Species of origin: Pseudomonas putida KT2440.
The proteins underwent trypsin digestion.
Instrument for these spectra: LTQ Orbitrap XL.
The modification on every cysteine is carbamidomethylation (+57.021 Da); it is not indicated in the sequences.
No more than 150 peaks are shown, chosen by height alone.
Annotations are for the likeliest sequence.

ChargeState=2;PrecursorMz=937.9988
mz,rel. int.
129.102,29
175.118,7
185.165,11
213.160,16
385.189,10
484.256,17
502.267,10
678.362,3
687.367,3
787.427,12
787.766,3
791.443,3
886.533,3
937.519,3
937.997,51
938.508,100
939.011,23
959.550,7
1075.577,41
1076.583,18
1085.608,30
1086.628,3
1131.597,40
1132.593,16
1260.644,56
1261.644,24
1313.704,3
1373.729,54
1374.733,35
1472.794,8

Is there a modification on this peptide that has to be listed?
Negative.

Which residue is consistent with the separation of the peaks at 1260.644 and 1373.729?
Difference 113.085, in line with leucine or isoleucine (L/I) (residue mass 113.084).

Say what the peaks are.
175.118 y1
185.165 int VI-CO
213.160 int VI
385.189 b4-H2O
484.256 b5-H2O
502.267 b5
678.362 y12-H2O++
687.367 y12++
787.427 y14++
937.997 p++
959.550 y8
1131.597 y10
1132.593 y10 iso1
1260.644 y11
1261.644 y11 iso1
1373.729 y12
1374.733 y12 iso1

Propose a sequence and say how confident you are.
LGMTVIEGDVEISKLDR [90%]

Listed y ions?
y1, y8, y10, y11, y12 and y14.

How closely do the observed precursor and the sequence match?
That is an error of +0.6 ppm, since the calculated m/z is 937.9982.

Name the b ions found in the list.
b5.